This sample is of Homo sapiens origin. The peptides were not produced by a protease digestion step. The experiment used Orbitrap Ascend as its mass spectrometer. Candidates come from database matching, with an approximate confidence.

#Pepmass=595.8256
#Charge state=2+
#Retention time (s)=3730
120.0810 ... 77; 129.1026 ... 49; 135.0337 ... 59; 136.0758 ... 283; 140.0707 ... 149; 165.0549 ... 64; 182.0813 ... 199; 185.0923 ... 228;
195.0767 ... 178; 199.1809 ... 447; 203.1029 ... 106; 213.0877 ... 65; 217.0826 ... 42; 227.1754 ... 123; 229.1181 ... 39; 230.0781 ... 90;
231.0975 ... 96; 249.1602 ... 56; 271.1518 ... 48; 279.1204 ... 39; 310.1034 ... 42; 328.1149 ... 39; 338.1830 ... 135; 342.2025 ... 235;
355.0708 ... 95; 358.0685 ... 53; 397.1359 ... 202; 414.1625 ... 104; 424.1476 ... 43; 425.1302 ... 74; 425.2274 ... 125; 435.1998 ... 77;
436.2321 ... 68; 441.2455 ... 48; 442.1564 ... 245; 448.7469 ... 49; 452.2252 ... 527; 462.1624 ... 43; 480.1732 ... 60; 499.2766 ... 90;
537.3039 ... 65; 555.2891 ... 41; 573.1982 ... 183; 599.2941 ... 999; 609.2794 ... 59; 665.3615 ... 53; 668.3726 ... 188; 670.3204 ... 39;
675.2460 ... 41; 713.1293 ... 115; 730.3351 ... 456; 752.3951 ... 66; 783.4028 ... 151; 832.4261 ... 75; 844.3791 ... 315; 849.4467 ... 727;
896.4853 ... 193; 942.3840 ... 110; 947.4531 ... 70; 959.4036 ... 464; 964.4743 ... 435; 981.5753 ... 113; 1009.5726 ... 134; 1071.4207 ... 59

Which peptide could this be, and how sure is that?
LLDPSQKNLY [0.99]

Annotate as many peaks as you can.
y1 (182.0813), y4 (537.3039), y5 (665.3615), y6 (752.3951), y7 (849.4467), y7++ (425.2274), y8 (964.4743), b2 (227.1754), b3 (342.2025), b8 (896.4853), b8++ (448.7469), b9 (1009.5726), y7-NH3 (832.4261), y8-NH3 (947.4531), a2 (199.1809), a9 (981.5753), int. PSQK (441.2455), int. PSQKN (555.2891), int. PSQKNL (668.3726), Y immonium (136.0758)
Looks chimeric with: ETDNMFNRY (2+), giving b2 (231.0975), y2 (338.1830), y3 (452.2252), y4 (599.2941), y5 (730.3351), y6 (844.3791), y7 (959.4036)